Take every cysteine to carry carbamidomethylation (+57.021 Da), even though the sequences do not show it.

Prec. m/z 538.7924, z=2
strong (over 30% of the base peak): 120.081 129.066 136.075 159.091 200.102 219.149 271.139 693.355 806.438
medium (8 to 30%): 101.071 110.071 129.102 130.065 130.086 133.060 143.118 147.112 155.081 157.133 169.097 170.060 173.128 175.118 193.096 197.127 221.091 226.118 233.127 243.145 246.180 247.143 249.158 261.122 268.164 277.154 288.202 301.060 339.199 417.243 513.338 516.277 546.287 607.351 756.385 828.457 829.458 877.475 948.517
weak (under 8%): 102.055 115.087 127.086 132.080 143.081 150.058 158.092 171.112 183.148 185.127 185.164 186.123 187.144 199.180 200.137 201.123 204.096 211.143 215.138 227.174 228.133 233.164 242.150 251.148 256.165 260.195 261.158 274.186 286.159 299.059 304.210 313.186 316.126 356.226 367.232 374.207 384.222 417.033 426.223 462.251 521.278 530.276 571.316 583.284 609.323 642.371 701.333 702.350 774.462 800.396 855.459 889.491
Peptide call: GAAAIFEEIR
Match probability: 0.99
Elemental formula: C48H77N13O15
Calculated monoisotopic mass: 1075.5662 Da
Precursor mass error: +3.7 ppm
Matched intensity: 39%
Cleavages seen: 8 of 9
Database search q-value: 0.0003
Labelled peaks: a2 = 101.07, E immonium = 102.06, F immonium = 120.08, b2 = 129.07, y1-NH3 = 158.09, y1 = 175.12, b3 = 200.10, a4 = 243.15, internal AAI = 256.17, b4 = 271.14, y2 = 288.20, a5 = 356.23, b5 = 384.22, y3 = 417.24, precursor-NH3²⁺ = 530.28, y4 = 546.29, y5 = 693.36, y6 = 806.44, y7 = 877.48, y8 = 948.52

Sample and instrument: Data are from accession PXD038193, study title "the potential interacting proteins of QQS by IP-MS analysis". Sample: Arabidopsis thaliana. Sample details: material: anthers; time: flower stage 12-15; genotype: QQS overexpression (35S:QQS-Flag); extract: anti-FLAG immunoprecipitation. Peptides were produced with trypsin as the protease. MS/MS on LTQ, fragmentation by HCD.